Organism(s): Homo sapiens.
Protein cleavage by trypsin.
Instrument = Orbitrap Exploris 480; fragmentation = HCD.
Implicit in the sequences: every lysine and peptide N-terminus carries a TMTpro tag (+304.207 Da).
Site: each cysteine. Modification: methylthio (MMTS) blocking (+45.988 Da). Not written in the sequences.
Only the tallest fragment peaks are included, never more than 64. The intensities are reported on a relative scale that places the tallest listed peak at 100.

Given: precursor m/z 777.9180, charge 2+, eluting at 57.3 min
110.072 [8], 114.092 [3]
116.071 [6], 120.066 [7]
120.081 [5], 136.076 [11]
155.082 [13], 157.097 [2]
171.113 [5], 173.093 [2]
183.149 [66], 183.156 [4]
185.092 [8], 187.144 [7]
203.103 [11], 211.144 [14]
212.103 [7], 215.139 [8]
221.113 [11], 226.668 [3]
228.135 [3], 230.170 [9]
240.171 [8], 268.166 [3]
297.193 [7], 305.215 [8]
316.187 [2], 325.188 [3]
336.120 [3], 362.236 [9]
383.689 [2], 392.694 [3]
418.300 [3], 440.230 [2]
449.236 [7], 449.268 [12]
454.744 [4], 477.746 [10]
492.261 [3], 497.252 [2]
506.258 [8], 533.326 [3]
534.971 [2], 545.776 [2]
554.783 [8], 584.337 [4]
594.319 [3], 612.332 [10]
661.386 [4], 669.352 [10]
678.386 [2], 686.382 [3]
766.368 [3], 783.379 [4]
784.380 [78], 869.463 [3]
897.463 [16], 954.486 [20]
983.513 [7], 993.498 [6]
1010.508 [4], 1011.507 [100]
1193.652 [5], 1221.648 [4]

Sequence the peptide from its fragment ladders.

Neutral mass 1553.821 Da (precursor m/z 777.9180, 2+).

b ladder as read from the N-terminus, with a proton (1.007) as the base:
b1 362.236: +361.229 = G with the terminal +304.21
b2 449.268: +87.032 = S
b3 612.332: +163.064 = Y
b4 669.352: +57.020 = G
b5 784.380: +115.028 = D
b6 897.463: +113.083 = L/I
b7 954.486: +57.023 = G
b8 1011.507: +57.021 = G
b10 1221.648: +210.141 = a gap consistent with L/I + P
How far from the last b ion to MH+ minus water? 315.17 = an unresolved gap

So far the sequence reads GSYGDLGG{210.141}{315.17}, with masses in place of the unread parts. L stands for leucine or isoleucine, which have the same mass.

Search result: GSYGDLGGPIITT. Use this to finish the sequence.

210.141 Da is PI, whose residues add up to 210.137.
315.17 Da is ITT, whose residues add up to 315.179.
The peptide's calculated mass is 1553.826 Da.

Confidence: 99%
Labelled peaks: y1 at 120.066 | imm Y at 136.076 | int(GP) at 155.082 | int(LG) at 171.113 | int(PI-CO) at 183.149 | int(IT-CO) at 187.144 | y2-H2O at 203.103 | int(PI) at 211.144 | int(GGP) at 212.103 | int(IT) at 215.139 | y2 at 221.113 | int(LGG) at 228.135 | int(GPI) at 268.166 | tag ion at 305.215 | y3-H2O at 316.187 | int(LGGP) at 325.188 | int(YGD) at 336.120 | b1 at 362.236 | b2 at 449.268 | a3 at 584.337 | b3-H2O at 594.319 | b3 at 612.332 | b4 at 669.352 | b5-H2O at 766.368 | b5 at 784.380 | a6 at 869.463 | b6 at 897.463 | b7 at 954.486 | a8 at 983.513 | b8-H2O at 993.498 | b8 at 1011.507 | a10 at 1193.652 | b10 at 1221.648